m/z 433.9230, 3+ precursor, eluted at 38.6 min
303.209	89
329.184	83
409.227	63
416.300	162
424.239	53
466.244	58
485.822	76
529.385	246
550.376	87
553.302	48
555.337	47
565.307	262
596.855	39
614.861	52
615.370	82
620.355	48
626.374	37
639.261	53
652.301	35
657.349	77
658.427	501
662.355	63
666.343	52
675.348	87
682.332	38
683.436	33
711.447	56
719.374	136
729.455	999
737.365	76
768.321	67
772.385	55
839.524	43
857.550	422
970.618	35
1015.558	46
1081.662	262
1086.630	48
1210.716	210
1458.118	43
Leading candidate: AEELKAELLKR
Probability correct: 0.99
Modifications: none; Chemical formula: C57H102N16O18; Bonds covered: 8 of 10; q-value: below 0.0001; Precursor neutral mass: 1298.747 Da
Fragment ions: 729.455 = y6, 658.427 = y5, 857.550 = y7, 1081.662 = y9-H2O, 529.385 = y4, 1210.716 = y10-H2O, 416.300 = y3, 303.209 = y2, 485.822 = y8 2+, 711.447 = y6-H2O, 614.861 = y10 2+, 553.302 = b5-H2O, 970.618 = y8

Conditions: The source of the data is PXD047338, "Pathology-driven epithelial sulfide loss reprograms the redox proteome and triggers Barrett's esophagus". Sample source (organism): Homo sapiens. Experimental condition: material: esophageal biopsy. Proteolytic enzyme: trypsin. Acquisition instrument: timsTOF Pro 2.